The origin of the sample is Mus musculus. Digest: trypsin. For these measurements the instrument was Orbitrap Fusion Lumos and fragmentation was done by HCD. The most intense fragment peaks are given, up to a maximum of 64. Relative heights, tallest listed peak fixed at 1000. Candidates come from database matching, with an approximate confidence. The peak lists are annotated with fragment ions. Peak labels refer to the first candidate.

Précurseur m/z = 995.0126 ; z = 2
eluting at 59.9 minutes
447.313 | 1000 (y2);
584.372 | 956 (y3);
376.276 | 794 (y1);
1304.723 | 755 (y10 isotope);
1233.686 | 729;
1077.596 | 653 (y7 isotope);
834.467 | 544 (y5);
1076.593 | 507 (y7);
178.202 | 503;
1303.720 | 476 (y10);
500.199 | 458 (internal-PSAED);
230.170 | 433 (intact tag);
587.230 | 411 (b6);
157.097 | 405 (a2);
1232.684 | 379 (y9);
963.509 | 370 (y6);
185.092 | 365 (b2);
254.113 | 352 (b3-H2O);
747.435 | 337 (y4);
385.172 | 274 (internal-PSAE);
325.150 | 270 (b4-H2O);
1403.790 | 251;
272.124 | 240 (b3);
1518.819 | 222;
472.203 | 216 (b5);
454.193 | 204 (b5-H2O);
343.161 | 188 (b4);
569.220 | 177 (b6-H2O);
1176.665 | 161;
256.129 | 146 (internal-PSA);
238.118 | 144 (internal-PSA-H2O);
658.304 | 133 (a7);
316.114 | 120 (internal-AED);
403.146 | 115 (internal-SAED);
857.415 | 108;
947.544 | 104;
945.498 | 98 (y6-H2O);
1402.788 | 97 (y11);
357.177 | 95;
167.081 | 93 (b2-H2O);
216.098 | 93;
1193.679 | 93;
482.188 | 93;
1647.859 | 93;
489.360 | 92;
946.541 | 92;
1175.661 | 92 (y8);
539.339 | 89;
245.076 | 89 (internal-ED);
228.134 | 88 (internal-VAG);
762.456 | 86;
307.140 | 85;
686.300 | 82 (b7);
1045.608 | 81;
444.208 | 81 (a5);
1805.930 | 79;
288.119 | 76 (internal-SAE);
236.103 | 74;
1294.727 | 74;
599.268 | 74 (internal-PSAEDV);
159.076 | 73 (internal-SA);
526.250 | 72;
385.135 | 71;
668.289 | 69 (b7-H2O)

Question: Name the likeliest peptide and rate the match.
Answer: {"SPSAEDVAGVLESYHAK(tmt)": 0.99}

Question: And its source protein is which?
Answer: 3-hydroxyisobutyryl-CoA hydrolase, mitochondrial (Hibch, Q8QZS1), residues 233 to 249.

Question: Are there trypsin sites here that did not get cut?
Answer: None were missed.

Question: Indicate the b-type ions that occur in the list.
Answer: b2, b3, b4, b5, b6 and b7.

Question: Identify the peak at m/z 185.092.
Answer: m/z 185.092 is due to b2, that is, the first 2 residues (SP), charge 1+.